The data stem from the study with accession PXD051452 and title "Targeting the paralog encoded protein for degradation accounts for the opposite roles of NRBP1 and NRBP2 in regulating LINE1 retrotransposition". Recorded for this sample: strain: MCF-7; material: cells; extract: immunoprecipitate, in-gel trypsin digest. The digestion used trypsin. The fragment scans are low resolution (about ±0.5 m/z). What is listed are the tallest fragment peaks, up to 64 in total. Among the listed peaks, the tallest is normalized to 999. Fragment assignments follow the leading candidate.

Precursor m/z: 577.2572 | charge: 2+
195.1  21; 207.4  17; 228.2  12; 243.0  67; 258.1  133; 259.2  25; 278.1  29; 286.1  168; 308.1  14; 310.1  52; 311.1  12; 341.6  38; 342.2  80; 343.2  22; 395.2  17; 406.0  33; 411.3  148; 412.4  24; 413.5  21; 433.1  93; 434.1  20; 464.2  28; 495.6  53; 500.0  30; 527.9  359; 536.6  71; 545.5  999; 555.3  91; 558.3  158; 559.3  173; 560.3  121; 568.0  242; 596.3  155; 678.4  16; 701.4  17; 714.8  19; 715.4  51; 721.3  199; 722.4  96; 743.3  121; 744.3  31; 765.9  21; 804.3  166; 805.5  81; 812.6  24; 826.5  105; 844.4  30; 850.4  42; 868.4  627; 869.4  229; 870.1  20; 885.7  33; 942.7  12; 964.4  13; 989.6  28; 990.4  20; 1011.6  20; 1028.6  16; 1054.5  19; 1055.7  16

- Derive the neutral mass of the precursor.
  Subtract 1.00728 from the m/z and multiply the result by 2: 1152.500 Da.

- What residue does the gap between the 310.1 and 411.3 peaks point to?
  Observed difference: 101.2. Matching residue: threonine (T). Residue mass: 101.0.

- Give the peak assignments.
  a2 258.1, b2 286.1, y2 310.1, y3 411.3, y3 iso1 412.4, b3 433.1, b3 iso1 434.1, y4 558.3, parent-H2O^2 568.0, b4 596.3, y5 721.3, y5 iso1 722.4, b5 743.3, b5 iso1 744.3, b6-H2O 826.5, b6 844.4, y6-H2O 850.4, y6 868.4, y6 iso1 869.4

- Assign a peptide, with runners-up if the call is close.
  [+26.0157]-VC[+57.0215]M[+15.9949]YFTYK
Assignment confidence: 0.90
Also possible: none found

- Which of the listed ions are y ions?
  y2, y3, y4, y5 and y6.

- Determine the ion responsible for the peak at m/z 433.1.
  The m/z 433.1 peak is b3, meaning the first 3 residues (VCM), charge 1+.

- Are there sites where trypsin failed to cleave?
  No missed cleavages.

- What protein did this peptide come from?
  Elongin-C (ELOC, Q15369), residues 73 to 80.